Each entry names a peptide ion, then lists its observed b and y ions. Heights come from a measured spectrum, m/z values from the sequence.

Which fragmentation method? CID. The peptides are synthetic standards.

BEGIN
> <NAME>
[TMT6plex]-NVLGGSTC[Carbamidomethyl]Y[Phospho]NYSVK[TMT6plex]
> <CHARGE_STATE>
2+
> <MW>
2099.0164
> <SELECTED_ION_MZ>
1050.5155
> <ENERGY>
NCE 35
M/Z, norm. int., ion
344.213, 0.380, b1+
376.276, 0.750, y1+
443.282, 0.570, b2+
475.344, 0.250, y2+
556.366, 0.740, b3+
562.376, 0.320, y3+
613.387, 0.340, b4+
621.775, 0.010, y7++
670.409, 0.320, b5+
672.299, 0.020, y8++
725.440, 0.210, y4+
757.441, 0.230, b6+
772.836, 0.040, y11++
829.378, 0.010, y12++
839.482, 0.170, y5+
858.488, 0.160, b7+
878.913, 0.030, y13++
1018.519, 1.000, b8+
1082.512, 0.120, y6+
1242.543, 0.110, y7+
1261.549, 0.070, b9+
1343.590, 0.230, y8+
1375.591, 0.160, b10+
1430.622, 0.200, y9+
1487.644, 0.270, y10+
1538.655, 0.170, b11+
1544.665, 0.550, y11+
1625.687, 0.050, b12+
1657.749, 0.310, y12+
1724.755, 0.190, b13+
1756.818, 0.100, y13+
END

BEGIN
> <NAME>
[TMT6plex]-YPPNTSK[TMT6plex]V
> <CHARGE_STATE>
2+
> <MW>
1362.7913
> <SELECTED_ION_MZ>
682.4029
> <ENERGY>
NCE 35
M/Z, norm. int., ion
393.234, 0.390, b1+
437.763, 0.040, y6++
475.344, 0.020, y2+
486.290, 0.640, y7++
490.286, 0.020, b2+
562.376, 0.040, y3+
623.863, 0.090, b7++
663.424, 0.050, y4+
701.382, 0.010, b4+
777.467, 0.050, y5+
874.520, 0.090, y6+
971.572, 1.000, y7+
END

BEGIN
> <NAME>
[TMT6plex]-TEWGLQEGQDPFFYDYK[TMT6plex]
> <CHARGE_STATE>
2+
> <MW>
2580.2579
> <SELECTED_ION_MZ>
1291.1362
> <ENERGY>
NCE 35
M/Z, norm. int., ion
376.276, 0.020, y1+
460.260, 0.050, b2+
539.339, 0.240, y2+
646.340, 0.050, b3+
654.366, 0.050, y3+
703.361, 0.070, b4+
816.445, 0.100, b5+
817.429, 0.080, y4+
944.504, 0.110, b6+
964.498, 0.070, y5+
1073.547, 0.170, b7+
1111.566, 0.020, y6+
1130.568, 0.040, b8+
1208.619, 1.000, y7+
1258.627, 0.090, b9+
1323.646, 0.060, y8+
1373.653, 0.820, b10+
1451.704, 0.010, y9+
1508.726, 0.120, y10+
1617.775, 0.030, b12+
1637.769, 0.050, y11+
1764.843, 0.030, b13+
1765.827, 0.030, y12+
1927.906, 0.030, b14+
1935.933, 0.030, y14+
END

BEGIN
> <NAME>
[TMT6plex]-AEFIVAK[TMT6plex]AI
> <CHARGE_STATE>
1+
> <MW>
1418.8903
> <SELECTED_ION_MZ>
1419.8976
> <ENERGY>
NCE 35
M/Z, norm. int., ion
430.250, 0.040, b2+
560.397, 0.060, y3+
577.318, 0.130, b3+
631.434, 0.100, y4+
690.402, 0.200, b4+
730.502, 0.080, y5+
789.471, 0.250, b5+
843.586, 0.030, y6+
860.508, 0.210, b6+
990.655, 0.090, y7+
1119.698, 0.060, y8+
1217.766, 1.000, b7+
1288.803, 0.710, b8+
END

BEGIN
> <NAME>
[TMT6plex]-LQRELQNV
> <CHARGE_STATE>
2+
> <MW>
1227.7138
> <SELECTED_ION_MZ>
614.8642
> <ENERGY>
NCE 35
M/Z, norm. int., ion
232.129, 0.036, y2+
343.254, 0.179, b1+
378.732, 0.143, b4++
435.274, 0.107, b5++
443.741, 0.107, y7++
471.313, 0.143, b2+
499.303, 0.607, b6++
556.325, 1.000, b7++
602.314, 0.036, y5+
627.414, 0.036, b3+
756.457, 0.071, b4+
758.416, 0.071, y6+
869.541, 0.143, b5+
886.474, 0.143, y7+
997.599, 0.143, b6+
END

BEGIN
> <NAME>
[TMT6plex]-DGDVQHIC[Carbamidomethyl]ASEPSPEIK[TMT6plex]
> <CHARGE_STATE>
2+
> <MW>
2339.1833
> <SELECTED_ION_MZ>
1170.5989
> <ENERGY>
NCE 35
M/Z, norm. int., ion
376.276, 0.040, y1+
489.360, 0.030, y2+
517.246, 0.060, b3+
616.314, 0.020, b4+
715.455, 0.080, y4+
744.373, 0.050, b5+
802.487, 0.060, y5+
881.431, 0.090, b6+
899.540, 0.360, y6+
912.480, 0.020, y14++
926.423, 0.010, b15++
982.965, 0.020, b16++
994.516, 0.070, b7+
998.504, 1.000, y16++
1028.583, 0.020, y7+
1115.615, 0.040, y8+
1154.546, 0.010, b8+
1186.652, 0.030, y9+
1225.583, 0.030, b9+
1312.615, 0.010, b10+
1346.682, 0.080, y10+
1441.658, 0.130, b11+
1459.766, 0.050, y11+
1596.825, 0.040, y12+
1625.743, 0.020, b13+
1823.952, 0.030, y14+
1851.838, 0.020, b15+
1964.922, 0.030, b16+
1996.001, 0.010, y16+
END

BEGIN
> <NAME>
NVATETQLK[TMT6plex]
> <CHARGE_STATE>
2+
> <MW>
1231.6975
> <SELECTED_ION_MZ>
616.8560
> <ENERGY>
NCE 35
M/Z, norm. int., ion
214.119, 0.110, b2+
285.156, 0.120, b3+
359.737, 0.040, y4++
376.276, 1.000, y1+
386.203, 0.090, b4+
424.258, 0.020, y5++
474.782, 0.120, y6++
489.360, 0.760, y2+
510.300, 0.290, y7++
515.246, 0.140, b5+
559.835, 0.080, y8++
718.466, 0.450, y4+
744.352, 0.360, b7+
847.509, 0.260, y5+
857.436, 0.390, b8+
948.556, 0.290, y6+
1019.593, 0.260, y7+
END

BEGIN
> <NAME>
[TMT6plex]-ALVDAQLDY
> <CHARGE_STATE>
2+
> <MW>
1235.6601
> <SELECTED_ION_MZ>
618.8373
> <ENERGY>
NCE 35
M/Z, norm. int., ion
182.081, 0.083, y1+
297.108, 0.521, y2+
301.207, 0.062, b1+
410.192, 0.292, y3+
414.291, 0.937, b2+
513.360, 0.563, b3+
538.251, 0.229, y4+
609.288, 0.750, y5+
628.387, 0.250, b4+
699.424, 0.313, b5+
724.315, 0.125, y6+
823.383, 0.021, y7+
827.482, 1.000, b6+
936.467, 0.021, y8+
940.567, 0.917, b7+
1055.593, 0.604, b8+
END

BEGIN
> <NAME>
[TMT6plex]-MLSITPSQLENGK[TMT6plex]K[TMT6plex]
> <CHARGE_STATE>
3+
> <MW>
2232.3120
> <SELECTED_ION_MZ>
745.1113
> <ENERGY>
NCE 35
M/Z, norm. int., ion
361.211, 0.090, b1+
367.270, 0.010, y2++
376.276, 0.100, y1+
395.781, 1.000, y3++
452.803, 0.200, y4++
474.295, 0.100, b2+
517.324, 0.040, y5++
561.327, 0.120, b3+
573.866, 0.020, y6++
637.895, 0.020, y7++
674.411, 0.130, b4+
681.411, 0.040, y8++
729.938, 0.110, y9++
733.534, 0.050, y2+
775.459, 0.260, b5+
780.461, 0.100, y10++
790.555, 0.180, y3+
837.004, 0.020, y11++
872.511, 0.030, b6+
880.520, 0.150, y12++
904.598, 0.030, y4+
929.529, 0.060, b13++
937.062, 0.150, y13++
959.543, 0.030, b7+
1033.641, 0.030, y5+
1087.602, 0.040, b8+
1146.725, 0.010, y6+
1200.686, 0.030, b9+
1329.729, 0.060, b10+
1443.771, 0.020, b11+
1458.868, 0.010, y9+
END

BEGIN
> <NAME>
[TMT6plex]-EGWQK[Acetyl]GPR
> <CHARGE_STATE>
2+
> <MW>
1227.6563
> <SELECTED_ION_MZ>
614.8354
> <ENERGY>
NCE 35
M/Z, norm. int., ion
272.172, 0.070, y2+
314.182, 0.020, y5++
329.193, 0.220, y3+
359.213, 0.520, b1+
407.222, 0.010, y6++
416.234, 0.180, b2+
435.733, 0.010, y7++
450.742, 0.080, b5++
479.253, 0.020, b6++
499.299, 0.290, y4+
527.780, 0.070, b7++
602.314, 0.300, b3+
627.357, 0.140, y5+
730.372, 0.670, b4+
813.437, 0.110, y6+
870.458, 1.000, y7+
900.478, 0.790, b5+
957.499, 0.530, b6+
1054.552, 0.160, b7+
END

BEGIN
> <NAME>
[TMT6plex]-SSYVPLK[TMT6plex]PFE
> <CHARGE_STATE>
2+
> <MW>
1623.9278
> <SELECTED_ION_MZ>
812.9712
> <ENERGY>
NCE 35
M/Z, norm. int., ion
317.202, 0.030, b1+
404.234, 0.070, b2+
567.298, 0.470, b3+
665.910, 0.020, b8++
666.366, 0.770, b4+
749.440, 0.500, y4+
763.419, 0.060, b5+
862.524, 0.040, y5+
876.503, 0.190, b6+
959.576, 1.000, y6+
1058.645, 0.110, y7+
1221.708, 0.040, y8+
1308.740, 0.030, y9+
END